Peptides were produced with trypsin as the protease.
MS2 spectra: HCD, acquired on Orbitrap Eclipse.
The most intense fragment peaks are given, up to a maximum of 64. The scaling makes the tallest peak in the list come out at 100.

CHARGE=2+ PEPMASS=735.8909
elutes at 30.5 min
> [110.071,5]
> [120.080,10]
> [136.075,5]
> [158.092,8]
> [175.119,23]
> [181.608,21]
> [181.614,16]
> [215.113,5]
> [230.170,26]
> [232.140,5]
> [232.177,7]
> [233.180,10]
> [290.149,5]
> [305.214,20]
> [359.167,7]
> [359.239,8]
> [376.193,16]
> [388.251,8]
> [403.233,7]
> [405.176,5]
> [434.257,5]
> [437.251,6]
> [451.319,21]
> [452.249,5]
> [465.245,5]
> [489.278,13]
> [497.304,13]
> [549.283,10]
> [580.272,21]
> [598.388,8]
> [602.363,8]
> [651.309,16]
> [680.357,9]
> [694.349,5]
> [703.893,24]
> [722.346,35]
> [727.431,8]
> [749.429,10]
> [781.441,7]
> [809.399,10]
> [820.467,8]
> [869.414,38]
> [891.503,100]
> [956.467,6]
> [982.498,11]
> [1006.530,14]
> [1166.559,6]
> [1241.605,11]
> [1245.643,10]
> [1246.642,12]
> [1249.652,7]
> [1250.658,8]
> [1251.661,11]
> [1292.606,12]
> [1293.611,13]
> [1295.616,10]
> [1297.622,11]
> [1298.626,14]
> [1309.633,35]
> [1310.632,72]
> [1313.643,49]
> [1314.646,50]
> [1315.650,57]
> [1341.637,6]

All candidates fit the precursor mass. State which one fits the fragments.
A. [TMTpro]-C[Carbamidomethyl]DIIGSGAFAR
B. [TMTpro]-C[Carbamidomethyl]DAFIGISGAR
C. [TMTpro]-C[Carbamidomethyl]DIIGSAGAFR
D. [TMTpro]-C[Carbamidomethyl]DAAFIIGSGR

Option D. For the b and y ions, the match counts are 5 for A, 7 for B, 5 for C and 15 for D.

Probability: 0.99
Interpreted peaks: {"891.503": "y9", "869.414": "b5", "722.346": "b4", "175.119": "y1", "580.272": "b2", "305.214": "tag ion", "651.309": "b3", "376.193": "y4", "1006.530": "y10", "489.278": "y5", "982.498": "b6", "120.080": "imm F", "749.429": "y7", "602.363": "y6", "158.092": "y1-NH3", "820.467": "y8", "359.167": "y4-NH3", "403.233": "internal AAFI", "437.251": "a1", "232.140": "y2", "465.245": "b1", "215.113": "y2-NH3", "290.149": "internal AAF", "694.349": "a4", "405.176": "internal DAAF"}